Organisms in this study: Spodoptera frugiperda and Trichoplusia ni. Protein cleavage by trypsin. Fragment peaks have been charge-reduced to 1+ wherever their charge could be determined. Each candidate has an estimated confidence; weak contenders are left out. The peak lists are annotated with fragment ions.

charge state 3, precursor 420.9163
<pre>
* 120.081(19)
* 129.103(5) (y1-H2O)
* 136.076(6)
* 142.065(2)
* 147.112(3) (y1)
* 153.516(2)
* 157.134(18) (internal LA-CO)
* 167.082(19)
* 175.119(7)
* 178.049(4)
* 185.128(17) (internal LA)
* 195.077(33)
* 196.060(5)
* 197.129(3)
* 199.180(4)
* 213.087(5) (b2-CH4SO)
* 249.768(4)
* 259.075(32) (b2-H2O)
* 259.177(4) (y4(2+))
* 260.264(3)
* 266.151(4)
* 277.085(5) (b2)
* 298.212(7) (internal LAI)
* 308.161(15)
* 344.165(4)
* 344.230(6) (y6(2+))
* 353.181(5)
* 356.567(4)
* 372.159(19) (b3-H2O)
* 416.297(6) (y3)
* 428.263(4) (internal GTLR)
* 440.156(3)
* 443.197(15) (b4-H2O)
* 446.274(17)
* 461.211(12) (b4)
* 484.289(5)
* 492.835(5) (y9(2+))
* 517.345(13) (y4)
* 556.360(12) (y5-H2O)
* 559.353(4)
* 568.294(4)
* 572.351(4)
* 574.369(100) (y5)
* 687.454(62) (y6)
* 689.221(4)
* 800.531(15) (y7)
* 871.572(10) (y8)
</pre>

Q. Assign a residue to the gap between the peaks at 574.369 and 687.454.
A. Here the gap is 113.085, a match for leucine or isoleucine (L/I) with its residue mass of 113.084.

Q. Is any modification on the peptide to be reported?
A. Yes, specifically oxidation on M2.

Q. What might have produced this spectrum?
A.
1) EM(+15.99)LAILGTLRK: 0.99